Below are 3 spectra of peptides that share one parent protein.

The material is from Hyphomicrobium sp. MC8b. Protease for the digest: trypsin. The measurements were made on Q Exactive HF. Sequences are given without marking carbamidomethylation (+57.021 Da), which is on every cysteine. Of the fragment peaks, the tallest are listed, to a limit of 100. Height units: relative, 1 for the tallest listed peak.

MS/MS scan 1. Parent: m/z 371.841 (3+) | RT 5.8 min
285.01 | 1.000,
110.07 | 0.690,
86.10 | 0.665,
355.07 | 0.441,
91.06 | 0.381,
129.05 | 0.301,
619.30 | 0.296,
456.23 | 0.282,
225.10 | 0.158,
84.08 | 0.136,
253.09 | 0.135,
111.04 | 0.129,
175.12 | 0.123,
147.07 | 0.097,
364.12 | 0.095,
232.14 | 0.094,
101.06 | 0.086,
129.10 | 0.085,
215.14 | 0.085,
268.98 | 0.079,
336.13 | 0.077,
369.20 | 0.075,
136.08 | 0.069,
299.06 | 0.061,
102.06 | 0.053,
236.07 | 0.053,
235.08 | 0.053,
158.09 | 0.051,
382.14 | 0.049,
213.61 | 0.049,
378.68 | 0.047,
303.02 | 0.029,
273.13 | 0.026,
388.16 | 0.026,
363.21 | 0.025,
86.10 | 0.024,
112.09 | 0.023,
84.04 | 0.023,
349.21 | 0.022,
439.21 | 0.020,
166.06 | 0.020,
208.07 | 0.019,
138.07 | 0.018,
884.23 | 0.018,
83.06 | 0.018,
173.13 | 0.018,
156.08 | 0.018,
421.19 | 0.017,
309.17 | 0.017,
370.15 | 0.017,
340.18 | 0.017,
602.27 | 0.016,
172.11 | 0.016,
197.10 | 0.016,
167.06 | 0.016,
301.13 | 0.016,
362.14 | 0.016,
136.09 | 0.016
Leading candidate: LEDHYSHGR
Confidence in the match: 0.99
Assigned peaks:
84.04  imm E-H2O
86.10  imm L/I
102.06  imm E
110.07  imm H
112.09  imm R-NH3
136.08  imm Y
158.09  y(1)-NH3
175.12  y(1)
215.14  a(2)
232.14  y(2)
364.12  internal EDH-H2O
369.20  y(3)
370.15  internal HYS-H2O
378.68  y(6) 2+
382.14  internal EDH
388.16  internal HYS
439.21  y(4)-NH3
456.23  y(4)
602.27  y(5)-NH3
619.30  y(5)

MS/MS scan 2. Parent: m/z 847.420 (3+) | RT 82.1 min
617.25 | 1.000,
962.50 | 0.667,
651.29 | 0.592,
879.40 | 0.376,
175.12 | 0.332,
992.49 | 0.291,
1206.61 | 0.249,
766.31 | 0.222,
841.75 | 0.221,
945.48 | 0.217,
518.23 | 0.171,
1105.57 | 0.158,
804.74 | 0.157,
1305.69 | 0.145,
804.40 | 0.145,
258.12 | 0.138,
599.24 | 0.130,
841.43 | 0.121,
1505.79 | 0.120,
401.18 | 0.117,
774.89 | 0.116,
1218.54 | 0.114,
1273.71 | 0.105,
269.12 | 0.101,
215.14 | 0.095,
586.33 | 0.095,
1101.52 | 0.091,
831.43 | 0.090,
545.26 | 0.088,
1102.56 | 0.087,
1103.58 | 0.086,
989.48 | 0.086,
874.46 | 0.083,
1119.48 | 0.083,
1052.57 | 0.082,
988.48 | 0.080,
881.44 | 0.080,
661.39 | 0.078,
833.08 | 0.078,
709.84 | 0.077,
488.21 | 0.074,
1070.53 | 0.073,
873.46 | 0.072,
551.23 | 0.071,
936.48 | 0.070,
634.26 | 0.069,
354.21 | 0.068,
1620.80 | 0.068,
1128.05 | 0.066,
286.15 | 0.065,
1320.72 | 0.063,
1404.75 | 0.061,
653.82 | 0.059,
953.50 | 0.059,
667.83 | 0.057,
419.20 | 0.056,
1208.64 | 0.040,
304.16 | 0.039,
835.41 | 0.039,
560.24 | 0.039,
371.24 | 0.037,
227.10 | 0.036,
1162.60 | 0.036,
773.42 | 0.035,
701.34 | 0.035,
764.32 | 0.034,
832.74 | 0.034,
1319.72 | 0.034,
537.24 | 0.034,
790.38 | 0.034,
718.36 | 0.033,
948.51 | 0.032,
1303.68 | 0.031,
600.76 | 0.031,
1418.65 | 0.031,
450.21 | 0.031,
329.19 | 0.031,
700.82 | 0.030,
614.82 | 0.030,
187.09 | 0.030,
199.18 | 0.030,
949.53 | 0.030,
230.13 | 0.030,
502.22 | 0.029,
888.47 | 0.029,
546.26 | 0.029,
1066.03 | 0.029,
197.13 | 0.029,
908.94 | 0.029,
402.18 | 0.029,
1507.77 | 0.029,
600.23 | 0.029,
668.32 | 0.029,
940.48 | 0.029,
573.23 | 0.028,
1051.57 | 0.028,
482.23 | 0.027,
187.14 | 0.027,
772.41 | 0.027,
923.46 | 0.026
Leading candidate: ERDTDFRDTVVTLLLDNSGSMR
Confidence in the match: 0.99
Assigned peaks:
175.12  y(1)
187.14  internal TL-CO
197.13  internal TL-H2O
215.14  internal TL
269.12  y(5) 2+
286.15  b(2)
401.18  b(3)
419.20  internal DFR
450.21  y(4)
488.21  internal RDTD
502.22  b(4)
518.23  b(8) 2+
537.24  y(5)
560.24  b(9)-NH3 2+
599.24  b(5)-H2O
600.23  b(5)-NH3
617.25  b(5)
634.26  y(6)-NH3
651.29  y(6)
667.83  b(11) 2+
709.84  b(12)-NH3 2+
764.32  b(6)
766.31  y(7)
774.89  b(13) 2+
804.40  y(21) 3+
831.43  b(14) 2+
841.43  precursor-H2O 3+
841.75  precursor-NH3 3+
879.40  y(8)
936.48  b(16)-H2O 2+
945.48  b(16) 2+
953.50  y(17)-H2O 2+
962.50  y(17) 2+
992.49  y(9)
1066.03  b(19)-NH3 2+
1070.53  y(19) 2+
1105.57  y(10)
1119.48  b(9)-NH3
1128.05  y(20) 2+
1206.61  y(11)
1218.54  b(10)-NH3
1305.69  y(12)
1404.75  y(13)
1418.65  b(12)-NH3
1505.79  y(14)
1620.80  y(15)

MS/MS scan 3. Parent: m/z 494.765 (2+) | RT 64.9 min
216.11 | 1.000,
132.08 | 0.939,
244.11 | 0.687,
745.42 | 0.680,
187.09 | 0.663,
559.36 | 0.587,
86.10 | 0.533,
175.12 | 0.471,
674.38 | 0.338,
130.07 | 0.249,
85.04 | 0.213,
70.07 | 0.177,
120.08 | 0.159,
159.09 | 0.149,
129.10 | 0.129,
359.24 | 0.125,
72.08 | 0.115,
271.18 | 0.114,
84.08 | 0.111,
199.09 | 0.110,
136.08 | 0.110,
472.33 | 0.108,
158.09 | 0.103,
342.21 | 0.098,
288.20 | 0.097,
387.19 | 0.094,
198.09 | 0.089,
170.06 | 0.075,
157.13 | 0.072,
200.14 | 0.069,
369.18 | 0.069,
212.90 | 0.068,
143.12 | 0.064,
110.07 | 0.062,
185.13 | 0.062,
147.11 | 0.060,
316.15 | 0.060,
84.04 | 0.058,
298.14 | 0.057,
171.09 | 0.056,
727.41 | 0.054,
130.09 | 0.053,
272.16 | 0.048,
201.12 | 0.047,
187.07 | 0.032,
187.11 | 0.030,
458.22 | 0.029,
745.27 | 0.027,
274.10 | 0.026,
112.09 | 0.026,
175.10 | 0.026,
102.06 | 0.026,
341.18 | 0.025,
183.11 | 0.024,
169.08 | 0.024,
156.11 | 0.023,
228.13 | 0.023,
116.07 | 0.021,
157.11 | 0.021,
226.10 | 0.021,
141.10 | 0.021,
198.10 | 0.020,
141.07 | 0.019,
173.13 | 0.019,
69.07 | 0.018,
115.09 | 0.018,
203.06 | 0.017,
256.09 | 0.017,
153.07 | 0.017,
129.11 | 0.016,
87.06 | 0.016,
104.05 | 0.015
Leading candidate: GWADSLALR
Confidence in the match: 0.99
Assigned peaks:
86.10  imm L/I
112.09  imm R-NH3
157.11  y(1)-H2O
157.13  internal LA-CO
158.09  y(1)-NH3
159.09  imm W
173.13  internal SL-CO
175.12  y(1)
183.11  internal SL-H2O
185.13  internal LA
187.07  internal AD
201.12  internal SL
203.06  internal DS
216.11  a(2)
226.10  b(2)-H2O
244.11  b(2)
256.09  internal ADS-H2O
271.18  y(2)-NH3
272.16  internal SLA
274.10  internal ADS
288.20  y(2)
298.14  internal DSL-H2O
316.15  internal DSL
342.21  y(3)-NH3
359.24  y(3)
387.19  internal ADSL
472.33  y(4)
559.36  y(5)
674.38  y(6)
727.41  y(7)-H2O
745.42  y(7)

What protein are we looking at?
Cobaltochelatase subunit CobT (SAMN04488557_3144, A0A1I7NS18, Hyphomicrobium facile).

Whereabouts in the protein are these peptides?
GWADSLALR (68-76), LEDHYSHGR (126-134), ERDTDFRDTVVTLLLDNSGSMR (399-420).

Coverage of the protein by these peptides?
A total of 40 of 631 residues (6%).